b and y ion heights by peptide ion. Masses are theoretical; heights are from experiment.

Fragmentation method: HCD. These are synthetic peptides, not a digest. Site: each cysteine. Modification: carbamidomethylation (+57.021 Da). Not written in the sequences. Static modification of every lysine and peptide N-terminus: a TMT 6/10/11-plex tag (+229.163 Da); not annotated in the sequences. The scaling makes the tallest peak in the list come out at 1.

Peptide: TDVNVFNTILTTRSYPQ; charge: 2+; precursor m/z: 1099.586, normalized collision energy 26
-----
147.076[0.014] <y1>
244.129[0.571] <y2>
331.218[0.171] <b1>
407.193[0.043] <y3>
446.245[0.757] <b2>
545.313[0.300] <b3>
650.326[0.057] <y5>
659.356[0.257] <b4>
751.373[0.114] <y6>
758.425[0.414] <b5>
852.421[0.171] <y7>
852.978[0.171] <b13(2+)>
896.494[0.100] <b14(2+)>
905.493[0.171] <b6>
965.505[0.229] <y8>
978.025[1.000] <b15(2+)>
1019.536[0.100] <b7>
1026.552[0.186] <b16(2+)>
1078.589[0.171] <y9>
1120.584[0.129] <b8>
1179.637[0.100] <y10>
1233.668[0.143] <b9>
1293.680[0.129] <y11>
1346.752[0.114] <b10>
1440.748[0.200] <y12>
1447.799[0.043] <b11>
1539.817[0.057] <y13>
1653.859[0.100] <y14>
1752.928[0.086] <y15>
-----

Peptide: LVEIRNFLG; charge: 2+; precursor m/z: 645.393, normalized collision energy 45
-----
189.123[0.090] <y2>
343.254[0.610] <b1>
420.779[0.190] <b5(2+)>
442.323[0.490] <b2>
477.800[0.070] <b6(2+)>
571.365[1.000] <b3>
606.336[0.080] <y5>
684.449[0.190] <b4>
719.420[0.360] <y6>
848.462[0.060] <y7>
947.531[0.100] <y8>
-----

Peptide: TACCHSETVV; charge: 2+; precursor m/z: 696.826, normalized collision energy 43
-----
217.155[0.020] <y2>
331.218[0.090] <b1>
402.255[0.190] <b2>
416.187[1.000] <y7(2+)>
430.191[0.400] <b5(2+)>
473.707[0.510] <b6(2+)>
538.229[0.170] <b7(2+)>
562.286[0.430] <b3>
588.752[0.050] <b8(2+)>
722.316[0.630] <b4>
831.367[0.080] <y7>
859.375[0.070] <b5>
946.407[0.010] <b6>
-----